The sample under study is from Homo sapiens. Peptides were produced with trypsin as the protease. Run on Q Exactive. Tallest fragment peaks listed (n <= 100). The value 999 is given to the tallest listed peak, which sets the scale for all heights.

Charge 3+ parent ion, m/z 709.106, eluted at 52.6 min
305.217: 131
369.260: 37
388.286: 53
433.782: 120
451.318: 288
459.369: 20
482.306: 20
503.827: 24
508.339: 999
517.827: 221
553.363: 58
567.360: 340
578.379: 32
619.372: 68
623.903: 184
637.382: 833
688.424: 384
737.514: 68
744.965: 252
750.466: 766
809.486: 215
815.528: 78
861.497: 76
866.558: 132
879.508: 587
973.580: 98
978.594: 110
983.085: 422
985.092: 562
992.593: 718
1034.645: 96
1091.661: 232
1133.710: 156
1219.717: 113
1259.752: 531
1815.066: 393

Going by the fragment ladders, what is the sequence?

The neutral mass of the precursor (m/z 709.106, 3+) is 2124.296 Da.

y ladder from the C-terminus, baseline water + proton = 19.018:
y1 451.318: +432.300 = K(+304.21)
y2 508.339: +57.021 = G
y3 637.382: +129.043 = E
y4 750.466: +113.084 = L/I
y5 879.508: +129.042 = E
y6 992.593: +113.085 = L/I
y7 1091.661: +99.068 = V
y9 1259.752: +168.091 = a mass that would fit A + P
Delta (MH+ - last y): 865.55 = a mass that would fit E + K(+304.21), after taking off the terminal +304.21

In the b series, reading runs from the N-terminus and begins at a proton (1.007):
b1 737.514: +736.507 = K(+304.21) with the terminal +304.21
b2 866.558: +129.044 = E
b4 1034.645: +168.087 = a mass that would fit A + P
b5 1133.710: +99.065 = V

Reading, N- to C-terminus: [TMTpro]-K[TMTpro]E[168.087 Da]VLELEGK[TMTpro] (unresolved stretches are given as masses). Any L could be I.

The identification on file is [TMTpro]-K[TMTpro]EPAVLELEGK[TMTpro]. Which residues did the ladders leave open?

168.087 Da is PA, whose residues add up to 168.090.
The peptide's calculated mass is 2124.298 Da.

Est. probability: 99%
Peak identities:
369.260 → b1++
433.782 → b2++
451.318 → y1
482.306 → b3++
508.339 → y2
517.827 → b4++
567.360 → b5++
619.372 → y3-H2O
623.903 → b6++
637.382 → y3
688.424 → b7++
737.514 → b1
744.965 → b8++
750.466 → y4
809.486 → b9++
861.497 → y5-H2O
866.558 → b2
879.508 → y5
992.593 → y6
1034.645 → b4
1091.661 → y7
1133.710 → b5
1259.752 → y9